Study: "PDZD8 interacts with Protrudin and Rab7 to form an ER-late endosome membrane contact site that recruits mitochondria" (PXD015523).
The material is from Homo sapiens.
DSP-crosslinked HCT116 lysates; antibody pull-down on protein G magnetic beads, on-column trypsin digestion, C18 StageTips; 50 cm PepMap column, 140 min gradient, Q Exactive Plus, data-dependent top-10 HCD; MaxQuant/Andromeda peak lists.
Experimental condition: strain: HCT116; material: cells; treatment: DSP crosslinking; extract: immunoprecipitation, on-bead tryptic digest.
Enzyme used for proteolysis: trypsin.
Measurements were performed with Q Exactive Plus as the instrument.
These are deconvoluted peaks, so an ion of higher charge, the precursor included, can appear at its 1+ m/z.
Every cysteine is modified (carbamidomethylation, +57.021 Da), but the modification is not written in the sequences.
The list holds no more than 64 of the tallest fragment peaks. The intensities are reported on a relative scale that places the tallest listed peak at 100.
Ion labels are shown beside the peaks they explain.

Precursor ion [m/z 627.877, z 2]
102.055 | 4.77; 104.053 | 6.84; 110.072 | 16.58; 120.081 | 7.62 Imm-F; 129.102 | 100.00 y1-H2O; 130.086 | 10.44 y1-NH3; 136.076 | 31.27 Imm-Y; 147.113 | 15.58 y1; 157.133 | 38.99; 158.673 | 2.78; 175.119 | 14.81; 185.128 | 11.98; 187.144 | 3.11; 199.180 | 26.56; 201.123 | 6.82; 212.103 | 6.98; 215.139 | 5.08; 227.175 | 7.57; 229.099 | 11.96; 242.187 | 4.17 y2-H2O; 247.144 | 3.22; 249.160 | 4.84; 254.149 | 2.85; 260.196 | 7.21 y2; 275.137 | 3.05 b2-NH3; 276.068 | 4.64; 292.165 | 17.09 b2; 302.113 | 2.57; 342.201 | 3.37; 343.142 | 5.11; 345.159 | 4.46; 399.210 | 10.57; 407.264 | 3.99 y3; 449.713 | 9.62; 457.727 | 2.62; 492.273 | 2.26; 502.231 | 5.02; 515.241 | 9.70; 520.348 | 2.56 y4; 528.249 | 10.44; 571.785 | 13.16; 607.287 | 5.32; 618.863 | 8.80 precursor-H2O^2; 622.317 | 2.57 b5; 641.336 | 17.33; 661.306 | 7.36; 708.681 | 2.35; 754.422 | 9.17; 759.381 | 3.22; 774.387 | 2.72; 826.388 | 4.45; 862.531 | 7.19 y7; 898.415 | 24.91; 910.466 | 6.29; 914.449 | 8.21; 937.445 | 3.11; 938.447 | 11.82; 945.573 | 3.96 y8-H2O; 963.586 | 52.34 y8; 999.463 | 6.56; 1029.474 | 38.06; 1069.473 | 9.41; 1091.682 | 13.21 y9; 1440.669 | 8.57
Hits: {"YKTTQLLFLK": "confident"}
Mods: none
Molecular formula: C61H99N13O15
Share of listed intensity explained: 40%
Bond coverage: 8 of 9
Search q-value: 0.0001
Source protein: E3 UFM1-protein ligase 1 (UFL1, O94874)
Protein's organism: Homo sapiens